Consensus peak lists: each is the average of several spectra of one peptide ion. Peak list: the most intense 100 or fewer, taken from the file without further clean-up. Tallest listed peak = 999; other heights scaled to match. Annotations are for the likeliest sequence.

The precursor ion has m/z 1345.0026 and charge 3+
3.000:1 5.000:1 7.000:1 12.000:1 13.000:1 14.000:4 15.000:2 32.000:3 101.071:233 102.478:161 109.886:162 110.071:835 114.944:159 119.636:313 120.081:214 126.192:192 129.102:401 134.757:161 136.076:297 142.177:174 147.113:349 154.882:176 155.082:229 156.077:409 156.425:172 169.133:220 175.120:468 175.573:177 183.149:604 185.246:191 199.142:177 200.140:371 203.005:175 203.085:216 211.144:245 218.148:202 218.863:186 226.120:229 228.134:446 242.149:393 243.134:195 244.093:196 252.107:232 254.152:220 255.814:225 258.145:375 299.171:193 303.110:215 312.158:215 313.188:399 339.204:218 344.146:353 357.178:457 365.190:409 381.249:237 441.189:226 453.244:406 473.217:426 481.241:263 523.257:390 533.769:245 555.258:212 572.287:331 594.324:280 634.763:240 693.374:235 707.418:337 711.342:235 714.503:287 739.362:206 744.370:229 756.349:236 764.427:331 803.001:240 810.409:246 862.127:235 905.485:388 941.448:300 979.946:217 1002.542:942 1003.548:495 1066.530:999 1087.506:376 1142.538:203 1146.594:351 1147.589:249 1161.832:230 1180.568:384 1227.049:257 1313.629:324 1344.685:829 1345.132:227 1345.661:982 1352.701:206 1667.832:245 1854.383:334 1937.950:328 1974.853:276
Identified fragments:
- y1 +H, 156.077
- y2 +M(+15.99), 303.110
- y4 +LG, 473.217
- y7 +SAI, 744.370
- y10 +PPQ, 1066.530
- y10++, 533.769
- y11 +N, 1180.568
- b19, 1937.950
- y9-CH4SO, 905.485
- y10-CH4SO, 1002.542
- imm. Q, 101.071
- imm. H, 110.071
- imm. F, 120.081
- y10-CH4SO isotope, 1003.548
Ranking:
  LTVEDLTGGNFTITN(+0.98)GGVFGSLM(+15.99)STPIINPPQSAILGM(+15.99)H (low)
  LTVEDLTGGN(+0.98)FTITNGGVFGSLM(+15.99)STPIINPPQSAILGM(+15.99)H (very low)
Localization is not certain.

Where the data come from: The sample material stems from Escherichia coli. Acquired with HCD fragmentation.